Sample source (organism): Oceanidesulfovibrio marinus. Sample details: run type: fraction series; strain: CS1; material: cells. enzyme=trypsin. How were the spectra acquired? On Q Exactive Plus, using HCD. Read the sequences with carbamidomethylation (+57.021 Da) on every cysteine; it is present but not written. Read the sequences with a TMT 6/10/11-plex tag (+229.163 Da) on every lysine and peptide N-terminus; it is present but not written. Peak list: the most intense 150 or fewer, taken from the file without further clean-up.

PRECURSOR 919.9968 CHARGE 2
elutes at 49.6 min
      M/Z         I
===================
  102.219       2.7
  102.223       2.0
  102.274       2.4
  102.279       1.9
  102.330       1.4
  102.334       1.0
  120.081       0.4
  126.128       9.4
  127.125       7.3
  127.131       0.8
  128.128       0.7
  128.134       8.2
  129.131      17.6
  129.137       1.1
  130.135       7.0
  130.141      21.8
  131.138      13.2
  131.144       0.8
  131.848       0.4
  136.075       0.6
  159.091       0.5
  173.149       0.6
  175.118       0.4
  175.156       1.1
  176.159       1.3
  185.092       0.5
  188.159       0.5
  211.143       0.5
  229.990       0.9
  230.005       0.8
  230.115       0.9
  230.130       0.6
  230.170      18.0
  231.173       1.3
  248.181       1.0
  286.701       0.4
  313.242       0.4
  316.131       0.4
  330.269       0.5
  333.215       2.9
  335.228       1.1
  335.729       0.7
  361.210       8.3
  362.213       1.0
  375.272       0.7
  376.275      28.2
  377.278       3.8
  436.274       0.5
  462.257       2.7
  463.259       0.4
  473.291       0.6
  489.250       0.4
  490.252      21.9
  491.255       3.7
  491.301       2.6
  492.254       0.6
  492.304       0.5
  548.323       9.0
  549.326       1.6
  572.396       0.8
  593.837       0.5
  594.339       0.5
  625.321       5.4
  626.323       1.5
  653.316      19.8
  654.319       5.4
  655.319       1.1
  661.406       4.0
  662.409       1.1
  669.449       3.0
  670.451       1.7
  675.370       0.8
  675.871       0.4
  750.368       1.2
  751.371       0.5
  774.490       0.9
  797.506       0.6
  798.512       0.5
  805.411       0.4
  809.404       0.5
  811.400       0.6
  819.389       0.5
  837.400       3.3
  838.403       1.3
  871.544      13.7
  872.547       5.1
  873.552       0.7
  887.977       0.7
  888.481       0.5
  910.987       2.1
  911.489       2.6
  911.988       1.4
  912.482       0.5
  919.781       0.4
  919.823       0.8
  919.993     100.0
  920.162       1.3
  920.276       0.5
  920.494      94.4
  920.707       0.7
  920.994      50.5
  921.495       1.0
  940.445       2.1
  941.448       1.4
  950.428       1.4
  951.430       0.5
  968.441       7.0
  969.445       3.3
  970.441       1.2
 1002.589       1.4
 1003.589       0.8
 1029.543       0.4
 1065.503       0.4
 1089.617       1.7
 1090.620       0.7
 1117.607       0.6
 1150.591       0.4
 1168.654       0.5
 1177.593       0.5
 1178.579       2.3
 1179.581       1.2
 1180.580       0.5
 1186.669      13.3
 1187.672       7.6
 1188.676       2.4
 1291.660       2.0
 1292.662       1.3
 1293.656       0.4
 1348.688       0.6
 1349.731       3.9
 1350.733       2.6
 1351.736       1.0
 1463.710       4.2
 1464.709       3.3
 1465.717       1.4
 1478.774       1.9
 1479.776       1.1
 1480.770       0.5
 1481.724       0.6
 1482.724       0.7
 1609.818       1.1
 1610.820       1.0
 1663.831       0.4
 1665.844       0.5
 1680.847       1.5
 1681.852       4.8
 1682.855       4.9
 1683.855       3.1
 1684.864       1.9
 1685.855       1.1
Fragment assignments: 376.275 y1 +K; 491.301 y2 +D; 548.323 y3 +G; 661.406 y4 +L; 774.490 y5 +L; 871.544 y6 +P; 436.274 y6 2+; 1002.589 y7 +M; 1089.617 y8 +S; 1186.669 y9 +P; 593.837 y9 2+; 1349.731 y10 +Y; 675.370 y10 2+; 1478.774 y11 +E; 361.210 b1 +M; 490.252 b2 +E; 653.316 b3 +Y; 750.368 b4 +P; 837.400 b5 +S; 968.441 b6 +M; 1178.579 b8 +PL; 1291.660 b9 +L; 1348.688 b10 +G; 1463.710 b11 +D; 473.291 y2-H2O; 1168.654 y9-H2O; 819.389 b5-H2O; 950.428 b6-H2O; 333.215 a1; 462.257 a2; 625.321 a3; 809.404 a5; 940.445 a6; 910.987 p-H2O 2+; 919.993 p 2+; 185.092 int(PS); 211.143 int(PL); 316.131 int(PSM); 136.075 Imm-Y; 230.170 tag ion; 126.128 tag reporter; 127.125 tag reporter; 127.131 tag reporter; 128.128 tag reporter; 128.134 tag reporter; 129.131 tag reporter; 129.137 tag reporter; 130.135 tag reporter; 130.141 tag reporter; 131.138 tag reporter; 131.144 tag reporter; 231.173 tag ion isotope; 362.213 b1 isotope; 377.278 y1 isotope; 463.259 a2 isotope; 491.255 b2 isotope; 492.254 b2 2nd isotope; 492.304 y2 isotope; 549.326 y3 isotope; 594.339 y9 2+ isotope; 626.323 a3 isotope; 654.319 b3 isotope; 655.319 b3 2nd isotope; 662.409 y4 isotope; 675.871 y10 2+ isotope; 751.371 b4 isotope; 838.403 b5 isotope; 872.547 y6 isotope; 873.552 y6 2nd isotope; 911.489 p-H2O 2+ isotope; 911.988 p-H2O 2+ 2nd isotope; 920.494 p 2+ isotope; 920.994 p 2+ 2nd isotope; 921.495 p 2+ 3rd isotope; 941.448 a6 isotope; 951.430 b6-H2O isotope; 969.445 b6 isotope; 970.441 b6 2nd isotope; 1003.589 y7 isotope; 1090.620 y8 isotope; 1179.581 b8 isotope; 1180.580 b8 2nd isotope; 1187.672 y9 isotope; 1188.676 y9 2nd isotope; 1292.662 b9 isotope; 1293.656 b9 2nd isotope; 1350.733 y10 isotope; 1351.736 y10 2nd isotope; 1464.709 b11 isotope; 1465.717 b11 2nd isotope; 1479.776 y11 isotope; 1480.770 y11 2nd isotope
Assignment: MEYPSMPLLGDK (confidence 0.99)
PTMs: only the fixed ones
Precursor mass error: +3.6 ppm
Share of listed intensity explained: 91%
Backbone bonds with an ion: 11 of 11
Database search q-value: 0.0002
From protein: Peroxiredoxin (DQK91_00535, A0A6P1ZPG7)
Organism: Oceanidesulfovibrio marinus